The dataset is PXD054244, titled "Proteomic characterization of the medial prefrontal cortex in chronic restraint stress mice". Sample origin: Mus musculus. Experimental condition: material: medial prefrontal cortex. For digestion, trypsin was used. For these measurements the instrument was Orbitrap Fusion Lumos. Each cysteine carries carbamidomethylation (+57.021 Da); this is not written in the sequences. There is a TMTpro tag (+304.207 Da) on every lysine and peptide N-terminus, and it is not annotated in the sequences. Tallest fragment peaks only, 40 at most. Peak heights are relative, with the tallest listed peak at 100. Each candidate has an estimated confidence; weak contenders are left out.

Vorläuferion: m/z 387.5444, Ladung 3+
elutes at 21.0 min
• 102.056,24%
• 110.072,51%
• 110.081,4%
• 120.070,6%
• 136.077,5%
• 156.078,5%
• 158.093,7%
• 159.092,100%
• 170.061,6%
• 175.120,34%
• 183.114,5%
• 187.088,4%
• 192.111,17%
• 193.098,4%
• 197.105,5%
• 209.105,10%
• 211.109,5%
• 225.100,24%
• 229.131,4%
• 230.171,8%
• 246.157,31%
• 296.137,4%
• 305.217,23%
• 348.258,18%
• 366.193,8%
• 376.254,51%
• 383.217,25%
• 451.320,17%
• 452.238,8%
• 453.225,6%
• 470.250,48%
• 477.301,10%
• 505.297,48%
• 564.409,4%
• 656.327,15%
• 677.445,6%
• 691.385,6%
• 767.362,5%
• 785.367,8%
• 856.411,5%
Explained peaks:
- immonium E, 102.056
- immonium H, 110.072
- y1-NH3, 158.093
- immonium W, 159.092
- y1, 175.120
- y3++, 192.111
- internal-SH-CO, 197.105
- internal-HA, 209.105
- internal-SH, 225.100
- y2-NH3, 229.131
- y2, 246.157
- internal-SHA, 296.137
- tag ion, 305.217
- a1, 348.258
- y3-NH3, 366.193
- b1, 376.254
- y3, 383.217
- y4-H2O, 452.238
- y4-NH3, 453.225
- y4, 470.250
- a2, 477.301
- b2, 505.297
- y5, 656.327
- y6-H2O, 767.362
- y6, 785.367
Top candidate: AEWSHAR
Reliability: almost certain, 99%
Modifications: only the fixed ones; Molecular formula: C45[13C]7H78N14[15N]2O14; Mass error: +4.7 ppm; Source protein: Conserved oligomeric Golgi complex subunit 5 (Cog5, Q8C0L8); Protein's organism: Mus musculus; Precursor neutral mass: 1159.611 Da; Order taken from the database: none